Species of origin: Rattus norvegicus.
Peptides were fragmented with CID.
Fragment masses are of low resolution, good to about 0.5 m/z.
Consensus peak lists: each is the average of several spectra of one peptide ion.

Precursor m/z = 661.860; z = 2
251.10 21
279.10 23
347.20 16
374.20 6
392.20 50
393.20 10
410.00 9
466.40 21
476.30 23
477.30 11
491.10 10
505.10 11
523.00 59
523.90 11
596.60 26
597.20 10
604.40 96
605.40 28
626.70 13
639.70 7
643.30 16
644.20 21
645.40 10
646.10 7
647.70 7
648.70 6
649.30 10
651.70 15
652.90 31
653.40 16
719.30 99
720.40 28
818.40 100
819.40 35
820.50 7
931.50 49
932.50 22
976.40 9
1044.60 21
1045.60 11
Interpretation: MFLLVDKETAR (0.99)
PTMs: none; Chemical formula: C59H99N15O17S; Intensity explained: 81%; Protein match: Na(+)/H(+) exchange regulatory cofactor NHE-RF3 (Pdzk1, Q9JJ40); Residues: 208-218; Species: Rattus norvegicus; Order taken from the database: T9-R11
Peak assignments:
347.20 y(3)+
476.30 y(4)+
604.40 y(5)+
719.30 y(6)+
818.40 y(7)+
410.00 y(7)++
931.50 y(8)+
466.40 y(8)++
1044.60 y(9)+
523.00 y(9)++
596.60 y(10)++
279.10 b(2)+
392.20 b(3)+
976.40 b(8)+
374.20 b(3)-H2O+
251.10 a(2)+
652.90 precursor-H2O++
393.20 b(3)+ iso1
605.40 y(5)+ iso1
720.40 y(6)+ iso1
819.40 y(7)+ iso1
932.50 y(8)+ iso1
1045.60 y(9)+ iso1